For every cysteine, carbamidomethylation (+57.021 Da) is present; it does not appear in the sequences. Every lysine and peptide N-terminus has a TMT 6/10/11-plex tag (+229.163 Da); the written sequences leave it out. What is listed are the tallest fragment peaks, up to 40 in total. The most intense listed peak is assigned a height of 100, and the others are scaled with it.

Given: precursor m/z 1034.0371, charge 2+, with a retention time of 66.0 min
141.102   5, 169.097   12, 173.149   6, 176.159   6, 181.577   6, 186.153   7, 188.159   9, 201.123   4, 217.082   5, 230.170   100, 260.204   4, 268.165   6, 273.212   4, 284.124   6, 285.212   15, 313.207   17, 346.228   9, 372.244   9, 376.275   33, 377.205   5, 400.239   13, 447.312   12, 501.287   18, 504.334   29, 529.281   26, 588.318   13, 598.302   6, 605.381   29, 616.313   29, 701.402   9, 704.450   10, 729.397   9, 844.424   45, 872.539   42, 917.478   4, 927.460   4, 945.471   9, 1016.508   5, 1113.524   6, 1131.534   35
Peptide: M[Oxidation]SESLDTADPAVTGAK
Est. probability: 90%
Alternative assignments: -
Intensity explained: 71%
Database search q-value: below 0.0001
From protein: Ras-related protein Rab-3A (Rab3a, P63011)
Taxon: Mus musculus
Fragment ions:
mz,ion
376.275,y1
447.312,y2
504.334,y3
605.381,y4
704.450,y5
872.539,y7
377.205,b1
400.239,b2-CH4SO
529.281,b3-CH4SO
616.313,b4-CH4SO
729.397,b5-CH4SO
844.424,b6-CH4SO
945.471,b7-CH4SO
1016.508,b8-CH4SO
1131.534,b9-CH4SO
268.165,int(PAV)
284.124,int(ADP)
230.170,cleaved tag

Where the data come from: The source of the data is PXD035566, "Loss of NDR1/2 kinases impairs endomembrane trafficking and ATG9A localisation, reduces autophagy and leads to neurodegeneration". The sample derives from Mus musculus. The study asks how loss of the kinases NDR1 and NDR2 in neurons affects brain proteostasis, endocytosis and autophagy. Hippocampi from five neuron-specific Ndr1/2 double knockout mice and five control littermates at postnatal day 20 were TMT 10-plex labelled and analysed for total proteome and phosphoproteome. Only two runs are deposited: one high-pH fraction of the total proteome acquired with two fragmentation methods. The sample: strain: C57BL/6J background; material: hippocampus; time: postnatal day 20; extract: total proteome (phospho-enrichment flow-through), high-pH reversed-phase fraction; tmt mix: 5 control and 5 Ndr1/2 double knockout hippocampi; fraction: high-pH fraction 4. Proteolysis was carried out with trypsin. Run on Orbitrap Eclipse, fragmented with HCD.